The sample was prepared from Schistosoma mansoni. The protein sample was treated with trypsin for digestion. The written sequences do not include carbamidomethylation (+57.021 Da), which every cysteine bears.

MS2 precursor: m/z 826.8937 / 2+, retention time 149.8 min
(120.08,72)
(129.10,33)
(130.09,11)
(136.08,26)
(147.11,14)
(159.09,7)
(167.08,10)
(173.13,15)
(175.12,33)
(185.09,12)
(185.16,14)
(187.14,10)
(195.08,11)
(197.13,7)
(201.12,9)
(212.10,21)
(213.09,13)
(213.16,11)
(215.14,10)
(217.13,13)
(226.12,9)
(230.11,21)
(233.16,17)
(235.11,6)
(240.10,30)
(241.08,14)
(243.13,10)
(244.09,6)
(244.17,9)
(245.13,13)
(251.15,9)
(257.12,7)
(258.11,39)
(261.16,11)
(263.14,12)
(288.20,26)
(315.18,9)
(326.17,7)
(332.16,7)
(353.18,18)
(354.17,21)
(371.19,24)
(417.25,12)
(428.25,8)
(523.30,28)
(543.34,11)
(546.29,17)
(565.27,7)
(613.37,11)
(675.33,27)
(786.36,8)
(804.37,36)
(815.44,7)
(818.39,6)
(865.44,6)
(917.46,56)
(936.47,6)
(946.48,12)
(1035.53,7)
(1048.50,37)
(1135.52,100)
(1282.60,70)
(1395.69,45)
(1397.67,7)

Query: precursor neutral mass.
The calculation (m/z − 1.00728) × 2 returns 1651.773 Da.

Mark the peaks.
{"175.12": "y1 +R", "288.20": "y2 +L", "417.25": "y3 +E", "546.29": "y4 +E", "675.33": "y5 +E", "804.37": "y6 +E", "917.46": "y7 +L", "1048.50": "y8 +M", "1135.52": "y9 +S", "1282.60": "y10 +F", "1395.69": "y11 +L", "258.11": "b2 +QE", "371.19": "b3 +L", "786.36": "y6-H2O", "240.10": "b2-H2O", "241.08": "b2-NH3", "353.18": "b3-H2O", "354.17": "b3-NH3", "230.11": "a2", "233.16": "int(LF-CO)", "235.11": "int(FS)", "261.16": "int(LF)", "332.16": "int(SML)", "120.08": "imm(F)"}

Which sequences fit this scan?
1. QELFSMLEEEELR | firm

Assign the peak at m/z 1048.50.
You are looking at y8 at m/z 1048.50, which corresponds to the last 8 residues (MLEEEELR), charge 1+.

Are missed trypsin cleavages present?
No missed sites.

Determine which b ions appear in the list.
b2 and b3.